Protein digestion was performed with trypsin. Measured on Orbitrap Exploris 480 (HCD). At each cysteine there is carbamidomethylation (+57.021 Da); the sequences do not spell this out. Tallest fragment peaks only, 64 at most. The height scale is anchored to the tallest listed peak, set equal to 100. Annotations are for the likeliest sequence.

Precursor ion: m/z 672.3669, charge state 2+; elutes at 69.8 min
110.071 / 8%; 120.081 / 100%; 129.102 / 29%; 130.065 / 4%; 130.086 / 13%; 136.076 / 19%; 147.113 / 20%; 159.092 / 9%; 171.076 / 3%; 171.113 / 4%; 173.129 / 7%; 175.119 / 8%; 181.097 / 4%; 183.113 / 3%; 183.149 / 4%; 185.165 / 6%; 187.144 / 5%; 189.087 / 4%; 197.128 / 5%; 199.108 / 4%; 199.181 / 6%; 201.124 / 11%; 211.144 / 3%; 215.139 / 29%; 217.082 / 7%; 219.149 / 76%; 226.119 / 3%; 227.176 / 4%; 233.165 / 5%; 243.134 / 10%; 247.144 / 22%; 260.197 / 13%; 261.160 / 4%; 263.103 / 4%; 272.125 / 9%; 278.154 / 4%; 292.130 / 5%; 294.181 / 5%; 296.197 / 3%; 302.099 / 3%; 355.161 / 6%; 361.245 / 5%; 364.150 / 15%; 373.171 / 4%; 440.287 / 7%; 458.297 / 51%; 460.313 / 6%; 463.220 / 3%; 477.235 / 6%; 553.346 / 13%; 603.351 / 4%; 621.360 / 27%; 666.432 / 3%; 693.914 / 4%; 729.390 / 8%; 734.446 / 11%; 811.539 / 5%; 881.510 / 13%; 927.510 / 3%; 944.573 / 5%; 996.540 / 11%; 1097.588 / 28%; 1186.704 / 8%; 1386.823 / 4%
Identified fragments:
147.113 → y1
260.197 → y2
361.245 → y3
458.297 → y4
621.360 → y5
734.446 → y6
881.510 → y7
996.540 → y8
1097.588 → y9
247.144 → b2
463.220 → b4
129.102 → y1-18
130.086 → y1-17
440.287 → y4-18
603.351 → y5-18
219.149 → a2
171.113 → PT-28 internal
173.129 → VT-28 internal
181.097 → PT-18 internal
183.113 → VT-18 internal
187.144 → TL-28 internal
189.087 → TD-28 internal
197.128 → TL-18 internal
199.108 → PT internal
201.124 → VT internal
215.139 → TL internal
217.082 → TD internal
233.165 → FI-28 internal
261.160 → FI internal
263.103 → DF internal
364.150 → TDF internal
477.235 → TDFI internal
120.081 → F immonium
136.076 → Y immonium
Peptide matches:
- FVTDFIYPTLK, probability 0.99
Elemental formula: C67H98N12O17
Theoretical neutral mass: 1342.7173 Da
Precursor error: +1.5 ppm
Matched intensity: 77%
Measured neutral mass: 1342.719 Da
Residues whose order the peaks leave open: F1-V2